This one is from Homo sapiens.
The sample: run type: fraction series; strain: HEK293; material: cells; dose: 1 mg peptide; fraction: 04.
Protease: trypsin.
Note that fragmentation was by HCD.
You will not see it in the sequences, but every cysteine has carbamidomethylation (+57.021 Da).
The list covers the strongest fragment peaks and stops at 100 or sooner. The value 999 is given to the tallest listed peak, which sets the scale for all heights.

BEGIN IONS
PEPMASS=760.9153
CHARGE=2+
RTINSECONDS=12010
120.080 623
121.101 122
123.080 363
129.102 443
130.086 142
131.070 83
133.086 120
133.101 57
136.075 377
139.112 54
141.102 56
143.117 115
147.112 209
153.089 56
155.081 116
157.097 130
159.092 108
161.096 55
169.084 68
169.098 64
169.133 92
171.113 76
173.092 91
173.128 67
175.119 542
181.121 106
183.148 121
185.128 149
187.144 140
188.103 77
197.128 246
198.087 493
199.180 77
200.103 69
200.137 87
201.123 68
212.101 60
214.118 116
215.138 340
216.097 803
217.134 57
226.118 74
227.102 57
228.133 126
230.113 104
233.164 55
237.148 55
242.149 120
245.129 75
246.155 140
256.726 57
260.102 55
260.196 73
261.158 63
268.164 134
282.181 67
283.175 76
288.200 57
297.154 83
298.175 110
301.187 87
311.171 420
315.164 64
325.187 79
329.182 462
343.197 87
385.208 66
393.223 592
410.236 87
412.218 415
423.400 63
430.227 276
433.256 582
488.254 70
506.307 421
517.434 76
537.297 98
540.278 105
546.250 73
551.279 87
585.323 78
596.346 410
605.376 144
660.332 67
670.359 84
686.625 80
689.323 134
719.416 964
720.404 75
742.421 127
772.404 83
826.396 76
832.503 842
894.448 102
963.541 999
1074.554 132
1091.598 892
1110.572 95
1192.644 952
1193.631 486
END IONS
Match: [+43.0058]-ATLTQMLNVIFAR
Estimated probability: 99%
Elemental formula: C67H113N19O19S; Calculated monoisotopic mass: 1519.8181 Da; Error: -1.3 ppm; Protein's organism: Homo sapiens; Residues the ladder does not order: A1-T2
Fragment annotation:
m/z 963.541: y8
m/z 719.416: y6
m/z 1192.644: y10
m/z 1091.598: y9
m/z 832.503: y7
m/z 216.097: b2
m/z 120.080: immonium F
m/z 393.223: y3
m/z 175.119: y1
m/z 198.087: b2-H2O
m/z 329.182: b3
m/z 506.307: y4
m/z 311.171: b3-H2O
m/z 412.218: b4-H2O
m/z 215.138: int TL
m/z 430.227: b4
m/z 197.128: int TL-H2O
m/z 605.376: y5
m/z 187.144: int TL-CO
m/z 246.155: y2
m/z 689.323: b6
m/z 228.133: int LN
m/z 214.118: int NV
m/z 540.278: b5-H2O
m/z 230.113: int TQ
m/z 343.197: int LTQ
m/z 200.137: int LN-CO
m/z 301.187: a3
m/z 325.187: int LTQ-H2O
m/z 188.103: a2
m/z 245.129: int ML
m/z 261.158: int IF
m/z 212.101: int TQ-H2O
m/z 217.134: int ML-CO
m/z 233.164: int IF-CO